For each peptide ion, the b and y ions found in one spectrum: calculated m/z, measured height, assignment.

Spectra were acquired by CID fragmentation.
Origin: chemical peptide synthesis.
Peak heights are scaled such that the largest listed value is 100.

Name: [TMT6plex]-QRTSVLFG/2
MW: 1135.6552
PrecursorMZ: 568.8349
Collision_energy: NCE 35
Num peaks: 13
223.11 13 y2
336.19 3 y3
351.71 8 b4^2+
358.23 2 b1
401.24 19 b5^2+
457.78 84 b6^2+
514.33 3 b2
522.29 3 y5
531.32 100 b7^2+
702.41 2 b4
779.44 3 y7
801.48 16 b5
914.56 30 b6

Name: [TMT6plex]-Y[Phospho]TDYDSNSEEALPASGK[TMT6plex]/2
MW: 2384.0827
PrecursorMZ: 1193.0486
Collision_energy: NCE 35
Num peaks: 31
376.28 3 y1
433.30 5 y2
473.20 4 b1
520.33 10 y3
574.25 2 b2
591.37 4 y4
609.33 4 y10^2+
688.42 100 y5
689.27 66 b3
801.50 17 y6
852.34 5 b4
872.54 15 y7
967.36 53 b5
1001.58 10 y8
1054.40 2 b6
1130.63 8 y9
1168.44 5 b7
1217.66 5 y10
1255.47 1 b8
1331.70 3 y11
1384.51 5 b9
1418.73 31 y12
1513.56 11 b10
1533.76 3 y13
1584.59 16 b11
1696.82 11 y14
1697.68 55 b12
1794.73 1 b13
1811.85 1 y15
1865.77 2 b14
1912.90 1 y16

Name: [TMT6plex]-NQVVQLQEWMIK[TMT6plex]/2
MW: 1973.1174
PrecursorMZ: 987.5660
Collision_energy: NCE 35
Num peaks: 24
344.21 24 b1
376.28 68 y1
472.27 75 b2
489.36 41 y2
571.34 98 b3
620.40 44 y3
652.87 2 y8^2+
670.41 85 b4
798.47 100 b5
806.48 86 y4
815.96 2 y11^2+
911.55 66 b6
935.52 50 y5
1039.61 48 b7
1063.58 67 y6
1168.65 69 b8
1176.66 64 y7
1304.72 69 y8
1354.73 34 b9
1403.79 76 y9
1485.77 37 b10
1502.86 21 y10
1598.86 40 b11
1630.92 9 y11

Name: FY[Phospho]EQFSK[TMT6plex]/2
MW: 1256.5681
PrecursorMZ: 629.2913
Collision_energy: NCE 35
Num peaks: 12
369.72 4 y4^2+
376.28 37 y1
391.11 37 b2
463.31 100 y2
520.15 28 b3
555.76 3 y6^2+
610.38 73 y3
648.21 40 b4
738.43 27 y4
795.27 56 b5
867.48 38 y5
882.31 12 b6

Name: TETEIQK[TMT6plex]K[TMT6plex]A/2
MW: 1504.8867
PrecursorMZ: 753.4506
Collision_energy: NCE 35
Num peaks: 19
231.10 3 b2
332.15 2 b3
447.31 16 y2
461.19 4 b4
466.82 8 y4^2+
523.36 42 y5^2+
530.30 1 b7^2+
574.27 3 b5
587.88 15 y6^2+
638.41 98 y7^2+
702.33 1 b6
702.93 12 y8^2+
708.93 100 b8^2+
804.57 19 y3
932.63 20 y4
1045.71 6 y5
1059.59 12 b7
1174.76 2 y6
1275.80 4 y7

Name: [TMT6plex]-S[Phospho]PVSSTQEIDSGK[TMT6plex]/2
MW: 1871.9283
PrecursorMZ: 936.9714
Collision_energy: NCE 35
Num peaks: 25
376.28 39 y1
397.17 42 b1
433.30 10 y2
503.27 1 y7^2+
520.33 70 y3
593.29 20 b3
635.36 21 y4
680.32 3 b4
690.36 1 y11^2+
738.89 5 y12^2+
748.44 31 y5
868.40 6 b6
877.48 18 y6
996.46 3 b7
1005.54 5 y7
1106.59 17 y8
1125.50 8 b8
1193.62 29 y9
1238.59 9 b9
1280.65 23 y10
1353.61 34 b10
1379.72 1 y11
1440.65 9 b11
1476.77 100 y12
1497.67 15 b12

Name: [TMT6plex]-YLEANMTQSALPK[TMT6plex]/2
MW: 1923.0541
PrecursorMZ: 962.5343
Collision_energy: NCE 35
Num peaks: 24
376.28 11 y1
393.23 7 b1
473.33 100 y2
506.32 8 b2
586.41 12 y3
635.36 20 b3
657.45 7 y4
706.40 11 b4
744.48 13 y5
820.44 16 b5
872.54 6 y6
951.48 9 b6
973.59 8 y7
1052.53 10 b7
1104.63 6 y8
1180.59 12 b8
1218.67 10 y9
1267.62 10 b9
1289.71 13 y10
1338.66 23 b10
1418.75 7 y11
1451.74 80 b11
1531.84 6 y12
1548.79 2 b12

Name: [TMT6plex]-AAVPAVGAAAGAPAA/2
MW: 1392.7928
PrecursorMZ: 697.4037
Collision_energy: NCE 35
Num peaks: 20
258.14 38 y3
301.21 1 b1
329.18 1 y4
372.24 1 b2
386.20 4 y5
457.24 4 y6
471.31 6 b3
528.28 3 y7
568.37 6 b4
599.31 1 y8
639.40 6 b5
656.34 5 y9
738.47 4 b6
755.40 1 y10
866.53 4 b8
923.49 8 y12
937.57 5 b9
1008.60 8 b10
1065.63 4 b11
1136.66 100 b12

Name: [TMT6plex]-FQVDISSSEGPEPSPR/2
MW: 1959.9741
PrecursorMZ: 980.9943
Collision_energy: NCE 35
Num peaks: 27
377.24 15 b1
456.26 44 y4
478.23 1 y9^2+
505.30 28 b2
604.37 14 b3
621.80 2 y12^2+
682.35 6 y6
719.39 100 b4
739.37 72 y7
832.48 24 b5
868.42 5 y8
919.51 14 b6
955.45 8 y9
1006.54 5 b7
1042.48 11 y10
1093.57 6 b8
1129.51 33 y11
1222.62 43 b9
1242.60 73 y12
1279.64 8 b10
1357.62 33 y13
1376.69 1 b11
1456.69 19 y14
1505.73 45 b12
1584.75 16 y15
1689.82 4 b14
1786.87 3 b15

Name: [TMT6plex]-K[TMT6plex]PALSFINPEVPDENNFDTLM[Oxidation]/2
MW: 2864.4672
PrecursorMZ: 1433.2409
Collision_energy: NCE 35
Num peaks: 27
587.43 17 b1
755.52 3 b3
756.32 2 y6
778.47 2 b10^2+
828.00 4 b11^2+
868.60 6 b4
870.37 1 y7
934.04 3 b13^2+
955.63 5 b5
999.41 2 y8
1055.58 1 b15^2+
1102.70 12 b6
1112.60 2 b16^2+
1186.14 2 b17^2+
1211.49 38 y10
1215.79 28 b7
1243.65 7 b18^2+
1294.18 3 b19^2+
1310.56 5 y11
1329.83 65 b8
1350.72 4 b20^2+
1536.65 17 y13
1555.92 26 b10
1650.70 4 y14
1654.99 100 b11
1867.07 6 b13
1996.12 2 b14

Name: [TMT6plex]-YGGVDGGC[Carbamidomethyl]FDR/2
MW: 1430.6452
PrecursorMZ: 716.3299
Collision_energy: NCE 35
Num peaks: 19
290.15 1 y2
393.23 23 b1
437.21 3 y3
450.26 10 b2
507.28 19 b3
597.24 2 y4
606.34 29 b4
654.27 4 y5
711.29 100 y6
721.37 57 b5
778.39 8 b6
826.31 12 y7
835.41 11 b7
925.38 3 y8
982.40 11 y9
995.45 16 b8
1039.43 36 y10
1142.51 9 b9
1257.54 71 b10

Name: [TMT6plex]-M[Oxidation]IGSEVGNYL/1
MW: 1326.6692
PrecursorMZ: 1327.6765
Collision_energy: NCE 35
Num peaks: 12
377.21 2 b1
490.29 7 b2
547.31 5 b3
565.30 1 y5
634.34 6 b4
763.39 40 b5
838.39 1 y8
862.45 52 b6
919.48 15 b7
951.48 13 y9
1033.52 48 b8
1196.58 100 b9

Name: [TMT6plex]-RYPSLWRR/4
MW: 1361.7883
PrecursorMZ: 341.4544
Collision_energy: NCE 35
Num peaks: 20
166.11 2 y2^2+
173.10 9 y3^3+
175.12 42 y1
193.64 42 b1^2+
259.15 16 y3^2+
272.16 12 y6^3+
275.17 18 b2^2+
315.70 11 y4^2+
323.70 14 b3^2+
326.52 28 y7^3+
331.22 16 y2
359.21 40 y5^2+
367.21 42 b4^2+
386.27 9 b1
396.90 100 b7^3+
407.74 96 y6^2+
423.76 30 b5^2+
489.27 19 y7^2+
516.80 14 b6^2+
517.30 16 y3